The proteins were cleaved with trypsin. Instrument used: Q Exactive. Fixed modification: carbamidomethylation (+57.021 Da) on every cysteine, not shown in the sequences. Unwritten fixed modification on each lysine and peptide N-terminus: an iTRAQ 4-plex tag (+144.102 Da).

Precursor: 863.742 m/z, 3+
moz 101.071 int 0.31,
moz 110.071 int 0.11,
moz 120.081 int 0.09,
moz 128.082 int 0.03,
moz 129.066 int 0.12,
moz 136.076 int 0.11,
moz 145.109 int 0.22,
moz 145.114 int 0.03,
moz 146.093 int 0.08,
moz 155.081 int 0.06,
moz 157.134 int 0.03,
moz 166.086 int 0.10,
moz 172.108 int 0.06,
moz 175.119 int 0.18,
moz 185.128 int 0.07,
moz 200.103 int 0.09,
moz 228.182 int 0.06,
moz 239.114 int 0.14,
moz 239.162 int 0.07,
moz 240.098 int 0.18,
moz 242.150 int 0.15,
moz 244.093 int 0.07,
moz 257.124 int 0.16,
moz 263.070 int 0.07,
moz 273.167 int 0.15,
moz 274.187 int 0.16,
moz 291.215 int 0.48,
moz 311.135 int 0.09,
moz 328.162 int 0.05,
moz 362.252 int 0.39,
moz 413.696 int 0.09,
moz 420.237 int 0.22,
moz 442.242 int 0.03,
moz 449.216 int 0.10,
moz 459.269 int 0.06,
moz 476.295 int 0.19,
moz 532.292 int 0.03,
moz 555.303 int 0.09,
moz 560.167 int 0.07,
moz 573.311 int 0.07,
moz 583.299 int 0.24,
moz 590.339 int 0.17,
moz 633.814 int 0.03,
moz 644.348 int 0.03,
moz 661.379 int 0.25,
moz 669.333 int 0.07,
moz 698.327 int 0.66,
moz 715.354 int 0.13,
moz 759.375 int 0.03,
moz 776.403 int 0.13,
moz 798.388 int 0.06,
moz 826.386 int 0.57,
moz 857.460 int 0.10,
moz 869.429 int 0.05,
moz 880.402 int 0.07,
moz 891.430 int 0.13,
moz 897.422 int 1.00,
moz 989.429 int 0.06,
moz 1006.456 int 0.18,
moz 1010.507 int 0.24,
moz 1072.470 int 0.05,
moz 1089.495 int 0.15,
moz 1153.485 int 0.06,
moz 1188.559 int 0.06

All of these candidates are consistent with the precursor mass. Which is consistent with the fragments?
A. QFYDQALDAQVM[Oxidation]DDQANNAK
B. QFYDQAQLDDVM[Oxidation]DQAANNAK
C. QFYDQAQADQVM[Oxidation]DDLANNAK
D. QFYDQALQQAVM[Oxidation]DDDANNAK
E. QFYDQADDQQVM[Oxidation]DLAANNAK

Result: D, QFYDQALQQAVM[Oxidation]DDDANNAK. b and y ions matched: 12 for A, 11 for B, 11 for C, 16 for D and 11 for E.

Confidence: 0.99
Fragment matches: {"101.07": "imm Q", "120.08": "imm F", "136.08": "imm Y", "145.11": "whole tag", "157.13": "int. AL-CO", "172.11": "int. QA-CO", "185.13": "int. AL", "200.10": "int. QA", "242.15": "int. LQ", "244.09": "int. DQ", "257.12": "int. QQ", "263.07": "int. M[Oxidation]D", "273.17": "b1", "274.19": "y1-NH3", "291.22": "y1", "328.16": "int. QQA", "362.25": "y2", "420.24": "b2", "459.27": "y3-NH3", "476.30": "y3", "555.30": "a3", "573.31": "y4-NH3", "583.30": "b3", "590.34": "y4", "644.35": "y5-NH3", "661.38": "y5", "698.33": "b4", "759.38": "y6-NH3", "776.40": "y6", "798.39": "a5", "826.39": "b5", "869.43": "a6", "880.40": "b6-NH3", "891.43": "y7", "897.42": "b6", "989.43": "y8-NH3", "1006.46": "y8", "1010.51": "b7", "1089.50": "y9-CH4SO", "1153.49": "y9", "1188.56": "y10-CH4SO"}